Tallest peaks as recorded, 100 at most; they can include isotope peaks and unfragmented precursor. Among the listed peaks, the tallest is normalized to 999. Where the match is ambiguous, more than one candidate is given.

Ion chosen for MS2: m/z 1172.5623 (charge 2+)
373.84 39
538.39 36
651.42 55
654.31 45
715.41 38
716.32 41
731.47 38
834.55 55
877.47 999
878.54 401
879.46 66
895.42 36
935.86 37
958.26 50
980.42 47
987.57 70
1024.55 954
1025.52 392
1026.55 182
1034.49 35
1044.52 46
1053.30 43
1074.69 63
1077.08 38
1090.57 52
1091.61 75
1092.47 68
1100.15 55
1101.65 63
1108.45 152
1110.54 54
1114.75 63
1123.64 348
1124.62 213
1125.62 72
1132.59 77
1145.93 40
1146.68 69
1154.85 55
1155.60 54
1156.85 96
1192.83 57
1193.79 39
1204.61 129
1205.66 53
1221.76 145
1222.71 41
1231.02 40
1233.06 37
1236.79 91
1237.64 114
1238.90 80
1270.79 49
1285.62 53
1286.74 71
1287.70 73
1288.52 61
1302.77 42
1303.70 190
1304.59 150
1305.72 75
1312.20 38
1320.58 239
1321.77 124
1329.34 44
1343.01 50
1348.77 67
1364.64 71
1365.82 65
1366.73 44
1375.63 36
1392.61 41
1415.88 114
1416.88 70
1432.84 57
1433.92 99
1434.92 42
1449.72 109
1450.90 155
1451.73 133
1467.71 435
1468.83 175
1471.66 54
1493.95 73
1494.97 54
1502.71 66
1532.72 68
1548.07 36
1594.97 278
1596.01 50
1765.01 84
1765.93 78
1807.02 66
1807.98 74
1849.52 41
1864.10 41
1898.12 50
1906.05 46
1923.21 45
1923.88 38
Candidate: GNYNMGLTEQIVFPEIDFEK
Match probability: 99%
Molecular formula: C106H158N24O34S | Calculated monoisotopic mass: 2343.1093 Da | Explained intensity: 65% | Precursor neutral mass: 2343.110 Da | Order not shown by the fragments: G1-M5, G6-L7, T8-E9, P14-E15, D17-K20
Ion assignments: 538.39 (y4), 651.42 (y5), 834.55 (b8-NH3), 877.47 (y7), 878.54 (y7 M+1), 980.42 (b9), 1024.55 (y8), 1025.52 (y8 M+1), 1090.57 (b10-H2O), 1091.61 (b10-NH3), 1108.45 (b10), 1123.64 (y9), 1124.62 (y9 M+1), 1204.61 (b11-NH3), 1205.66 (b11-NH3 M+1), 1221.76 (b11), 1222.71 (b11 M+1), 1236.79 (y10), 1302.77 (b12-H2O), 1303.70 (b12-NH3), 1304.59 (b12-NH3 M+1), 1320.58 (b12), 1321.77 (b12 M+1), 1364.64 (y11), 1365.82 (y11 M+1), 1449.72 (b13-H2O), 1450.90 (b13-NH3), 1451.73 (b13-NH3 M+1), 1467.71 (b13), 1468.83 (b13 M+1), 1594.97 (y13), 1596.01 (y13 M+1), 1765.01 (y15), 1765.93 (y15 M+1), 1807.02 (b16), 1807.98 (b16 M+1)

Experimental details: Species listed for the study: Bathymodiolus thermophilus and Bathymodiolus azoricus. Conditions of this sample: material: gill tissue. The protease here was trypsin. The fragment scans are low resolution (about ±0.5 m/z).